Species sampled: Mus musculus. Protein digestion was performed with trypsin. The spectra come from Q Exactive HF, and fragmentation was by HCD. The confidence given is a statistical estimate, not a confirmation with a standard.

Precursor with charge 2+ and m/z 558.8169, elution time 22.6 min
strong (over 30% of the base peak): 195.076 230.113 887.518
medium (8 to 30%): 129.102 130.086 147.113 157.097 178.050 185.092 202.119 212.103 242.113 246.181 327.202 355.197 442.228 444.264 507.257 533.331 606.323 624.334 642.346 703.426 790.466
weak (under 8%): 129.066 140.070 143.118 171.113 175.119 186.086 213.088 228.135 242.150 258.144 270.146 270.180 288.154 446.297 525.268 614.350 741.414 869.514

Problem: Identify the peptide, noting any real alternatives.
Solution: TQPSGISTVVK - 99%

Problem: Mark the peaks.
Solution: 129.102 y1-H2O, 130.086 y1-NH3, 143.118 int GI-CO, 147.113 y1, 157.097 int PS-CO, 171.113 int GI, 185.092 int PS, 202.119 a2, 212.103 b2-H2O, 213.088 b2-NH3, 230.113 b2, 242.113 int PSG, 246.181 y2, 258.144 int SGI, 270.146 int STV-H2O, 288.154 int STV, 355.197 int PSGI, 442.228 int PSGIS, 444.264 y9 2+, 446.297 y4, 533.331 y5, 790.466 y8, 869.514 y9-H2O, 887.518 y9